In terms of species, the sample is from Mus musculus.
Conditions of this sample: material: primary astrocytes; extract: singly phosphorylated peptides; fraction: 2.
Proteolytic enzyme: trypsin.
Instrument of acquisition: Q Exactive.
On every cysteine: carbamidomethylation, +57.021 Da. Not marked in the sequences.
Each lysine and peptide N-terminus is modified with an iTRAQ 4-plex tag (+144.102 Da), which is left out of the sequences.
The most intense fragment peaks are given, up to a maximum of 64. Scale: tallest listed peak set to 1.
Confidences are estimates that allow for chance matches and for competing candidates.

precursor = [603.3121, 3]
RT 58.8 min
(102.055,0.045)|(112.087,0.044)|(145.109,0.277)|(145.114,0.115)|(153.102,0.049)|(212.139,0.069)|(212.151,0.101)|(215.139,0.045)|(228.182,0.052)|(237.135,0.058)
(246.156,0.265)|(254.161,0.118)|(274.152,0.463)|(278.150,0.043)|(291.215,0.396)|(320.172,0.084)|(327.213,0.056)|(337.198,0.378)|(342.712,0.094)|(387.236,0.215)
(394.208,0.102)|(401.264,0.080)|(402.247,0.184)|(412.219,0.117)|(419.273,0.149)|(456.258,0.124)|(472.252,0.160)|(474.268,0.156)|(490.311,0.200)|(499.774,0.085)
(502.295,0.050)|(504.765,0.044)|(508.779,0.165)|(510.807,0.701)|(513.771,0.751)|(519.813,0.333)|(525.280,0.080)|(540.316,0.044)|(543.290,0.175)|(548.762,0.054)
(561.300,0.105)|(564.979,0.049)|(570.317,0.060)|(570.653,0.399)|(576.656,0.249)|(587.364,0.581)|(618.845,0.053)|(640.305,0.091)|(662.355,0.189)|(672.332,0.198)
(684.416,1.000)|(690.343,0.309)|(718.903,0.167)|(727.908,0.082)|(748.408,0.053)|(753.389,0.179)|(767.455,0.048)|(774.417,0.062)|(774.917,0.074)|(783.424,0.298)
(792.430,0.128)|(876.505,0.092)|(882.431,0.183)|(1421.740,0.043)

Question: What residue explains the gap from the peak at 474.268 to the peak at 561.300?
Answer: A difference of 87.032 is observed; it matches serine (S), residue mass 87.032.

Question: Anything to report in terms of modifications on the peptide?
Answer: Yes - phosphorylation on T8.

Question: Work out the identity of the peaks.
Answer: y5 = 684.416, b8-H3PO4²⁺ = 513.771, y8-H3PO4²⁺ = 510.807, y4 = 587.364, b1 = 274.152, p-H3PO4³⁺ = 570.653, y1 = 291.215, b5 = 690.343, tag ion = 145.109, a1 = 246.156, b2 = 387.236, y3 = 490.311, b5-H2O = 672.332, y11-H3PO4²⁺ = 662.355, y2-NH3 = 402.247, b4-H2O = 543.290, y12-H3PO4²⁺ = 718.903, b7²⁺ = 472.252, b3 = 474.268, y2 = 419.273, b3-H2O = 456.258, internal PR = 254.161, b4 = 561.300, internal PPAQ = 394.208, y5²⁺ = 342.712, y2-H2O = 401.264, y10-H3PO4²⁺ = 618.845, y6-H3PO4 = 767.455, immonium E = 102.055, immonium R-NH3 = 112.087

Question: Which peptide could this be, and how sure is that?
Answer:
1. ELSSEPRT[Phospho]PPAQK | 99%

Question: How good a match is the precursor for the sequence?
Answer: The expected m/z is 603.3113, making the error +1.3 ppm.

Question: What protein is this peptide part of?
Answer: Microtubule-associated protein 1A (Map1a, Q9QYR6), residues 497 to 509.